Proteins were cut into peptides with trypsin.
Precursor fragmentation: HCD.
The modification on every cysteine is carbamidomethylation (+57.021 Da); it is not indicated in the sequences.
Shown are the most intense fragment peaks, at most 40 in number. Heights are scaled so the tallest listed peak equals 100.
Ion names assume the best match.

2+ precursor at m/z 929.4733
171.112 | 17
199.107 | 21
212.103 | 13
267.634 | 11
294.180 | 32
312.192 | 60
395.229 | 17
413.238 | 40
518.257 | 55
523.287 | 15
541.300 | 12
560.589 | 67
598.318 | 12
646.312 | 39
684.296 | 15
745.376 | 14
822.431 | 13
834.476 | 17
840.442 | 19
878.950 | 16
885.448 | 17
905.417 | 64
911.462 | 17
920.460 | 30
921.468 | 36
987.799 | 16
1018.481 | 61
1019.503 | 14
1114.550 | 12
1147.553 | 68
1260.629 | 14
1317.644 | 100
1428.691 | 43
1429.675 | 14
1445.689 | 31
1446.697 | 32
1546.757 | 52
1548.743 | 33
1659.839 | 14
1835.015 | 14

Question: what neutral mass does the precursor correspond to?
1856.932 Da, the result of (m/z minus 1.00728) times 2.

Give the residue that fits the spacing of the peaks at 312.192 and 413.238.
The gap is 101.046, which matches threonine (T), residue mass 101.048.

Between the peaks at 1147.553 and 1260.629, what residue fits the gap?
Between the peaks lies a gap of 113.076, matching leucine or isoleucine (L/I), for which the residue mass is 113.084.

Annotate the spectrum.
m/z 518.257: y4
m/z 646.312: y5
m/z 745.376: y6
m/z 905.417: y7
m/z 1018.481: y8
m/z 1147.553: y9
m/z 1260.629: y10
m/z 1317.644: y11
m/z 1445.689: y12
m/z 1546.757: y13
m/z 1659.839: y14
m/z 878.950: y15(2+)
m/z 199.107: b2
m/z 312.192: b3
m/z 413.238: b4
m/z 541.300: b5
m/z 598.318: b6
m/z 840.442: b8
m/z 1428.691: y12-NH3
m/z 294.180: b3-H2O
m/z 395.229: b4-H2O
m/z 523.287: b5-H2O
m/z 822.431: b8-H2O
m/z 171.112: a2
m/z 920.460: precursor-H2O(2+)
m/z 1446.697: y12 isotope

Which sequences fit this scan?
TPLTQGLELCVQNEQK
Match confidence: confident

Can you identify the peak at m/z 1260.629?
Peak m/z 1260.629 -> y10: the last 10 residues (LELCVQNEQK), charge 1+.

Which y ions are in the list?
y4, y5, y6, y7, y8, y9, y10, y11, y12, y13, y14 and y15.

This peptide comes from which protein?
Protein TASOR 2 (TASOR2, Q5VWN6), residues 880 to 895.